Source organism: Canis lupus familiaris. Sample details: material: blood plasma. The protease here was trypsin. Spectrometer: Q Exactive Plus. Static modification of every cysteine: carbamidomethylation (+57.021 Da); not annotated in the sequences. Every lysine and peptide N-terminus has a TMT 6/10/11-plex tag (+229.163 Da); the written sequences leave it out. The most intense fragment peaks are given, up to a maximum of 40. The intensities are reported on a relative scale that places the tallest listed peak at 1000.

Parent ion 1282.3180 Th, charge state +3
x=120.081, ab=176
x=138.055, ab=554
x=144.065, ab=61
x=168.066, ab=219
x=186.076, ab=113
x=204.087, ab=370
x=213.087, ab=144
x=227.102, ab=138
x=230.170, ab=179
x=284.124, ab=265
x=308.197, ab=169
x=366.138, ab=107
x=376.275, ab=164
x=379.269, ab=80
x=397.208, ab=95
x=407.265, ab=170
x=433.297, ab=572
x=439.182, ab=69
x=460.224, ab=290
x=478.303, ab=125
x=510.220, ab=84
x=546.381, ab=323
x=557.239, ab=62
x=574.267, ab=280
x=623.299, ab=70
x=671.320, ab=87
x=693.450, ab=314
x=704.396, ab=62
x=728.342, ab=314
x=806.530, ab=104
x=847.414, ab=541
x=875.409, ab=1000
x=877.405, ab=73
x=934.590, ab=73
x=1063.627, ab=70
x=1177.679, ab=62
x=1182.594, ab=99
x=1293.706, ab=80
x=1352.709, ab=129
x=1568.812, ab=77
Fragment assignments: imm(F) = 120.081; int(PD) = 213.087; int(PE) = 227.102; whole tag = 230.170; int(PDA) = 284.124; int(PPL) = 308.197; y(1) = 376.275; int(VAPE) = 397.208; int(PPLV) = 407.265; y(2) = 433.297; int(PEPD) = 439.182; b(2) = 460.224; int(PPLVA) = 478.303; int(PEPDA) = 510.220; y(3) = 546.381; b(3)-NH3 = 557.239; b(3) = 574.267; int(PEPDAL) = 623.299; b(4) = 671.320; y(4) = 693.450; b(5) = 728.342; y(5) = 806.530; a(6) = 847.414; b(6) = 875.409; y(6) = 934.590; y(7) = 1063.627; y(8) = 1177.679; b(9) = 1182.594; b(11) = 1352.709
Top candidate: DDNPGFPPLVAPEPDALCAAFQDNEQLFLGK selected as M+1, 65%; DDNPGFPPLVAPEPDALCAAFQDN(deam)EQLFLGK, 15%; DDNPGFPPLVAPEPDALCAAFQ(deam)DNEQLFLGK, 5%
Species: Canis lupus | Precursor neutral mass: 3843.932 Da (M+1 peak)